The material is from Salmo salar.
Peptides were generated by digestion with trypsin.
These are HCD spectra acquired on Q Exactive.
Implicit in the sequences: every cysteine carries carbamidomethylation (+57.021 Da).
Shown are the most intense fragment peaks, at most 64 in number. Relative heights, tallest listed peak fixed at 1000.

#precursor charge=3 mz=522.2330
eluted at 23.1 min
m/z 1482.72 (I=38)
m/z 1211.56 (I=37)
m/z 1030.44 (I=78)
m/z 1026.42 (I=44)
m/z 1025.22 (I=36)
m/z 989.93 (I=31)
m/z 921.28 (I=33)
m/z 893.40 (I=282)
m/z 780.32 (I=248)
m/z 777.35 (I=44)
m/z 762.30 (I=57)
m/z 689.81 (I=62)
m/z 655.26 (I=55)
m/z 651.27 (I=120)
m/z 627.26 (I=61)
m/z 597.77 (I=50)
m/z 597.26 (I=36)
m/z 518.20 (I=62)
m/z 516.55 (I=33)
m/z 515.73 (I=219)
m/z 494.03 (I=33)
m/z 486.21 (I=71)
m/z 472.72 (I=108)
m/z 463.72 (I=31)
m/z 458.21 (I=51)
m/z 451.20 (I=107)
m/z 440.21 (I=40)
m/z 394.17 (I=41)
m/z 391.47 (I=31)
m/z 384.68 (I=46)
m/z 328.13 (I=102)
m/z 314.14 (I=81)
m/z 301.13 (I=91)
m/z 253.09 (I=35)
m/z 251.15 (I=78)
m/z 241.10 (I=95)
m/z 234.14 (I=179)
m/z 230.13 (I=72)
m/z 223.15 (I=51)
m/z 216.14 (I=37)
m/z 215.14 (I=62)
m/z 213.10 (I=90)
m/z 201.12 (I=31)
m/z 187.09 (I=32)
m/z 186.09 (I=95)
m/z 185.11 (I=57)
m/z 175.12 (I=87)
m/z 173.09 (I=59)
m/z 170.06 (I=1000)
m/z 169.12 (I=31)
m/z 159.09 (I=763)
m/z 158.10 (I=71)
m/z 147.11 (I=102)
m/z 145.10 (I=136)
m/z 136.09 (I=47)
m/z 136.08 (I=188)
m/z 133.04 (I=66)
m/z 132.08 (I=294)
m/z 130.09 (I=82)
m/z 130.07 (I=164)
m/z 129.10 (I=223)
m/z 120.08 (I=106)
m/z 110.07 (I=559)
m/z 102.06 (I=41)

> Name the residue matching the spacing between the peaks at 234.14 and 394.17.
The observed gap, 160.03, agrees with the residue mass of cysteine (C) with carbamidomethylation, 160.03.

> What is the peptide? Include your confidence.
1. WANYHLEEAGCSK (confidence 99%)

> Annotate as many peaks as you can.
y1	147.11
y2	234.14
y3	394.17
y4	451.20
y6	651.27
y7	780.32
y8	893.40
y9++	515.73
y10++	597.26
y12++	689.81
y1-H2O	129.10
y1-NH3	130.09
y2-H2O	216.14
y7-H2O	762.30
b4-NH3	518.20
b5-NH3	655.26
b5-NH3++	328.13
b6-NH3++	384.68
b8-NH3	1026.42
a2	230.13
p-NH3+++	516.55
AN internal	186.09
HL-CO internal	223.15
HL internal	251.15
YH internal	301.13
ANYH internal	486.21
E immonium	102.06
H immonium	110.07
C(cam) immonium	133.04
Y immonium	136.08
W immonium	159.09
y10++ isotope	597.77

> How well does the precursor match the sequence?
Theory gives m/z 522.2332; the error is then -0.3 ppm.

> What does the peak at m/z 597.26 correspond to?
m/z 597.26 is due to y10++, that is, the last 10 residues (YHLEEAGCSK), charge 2+.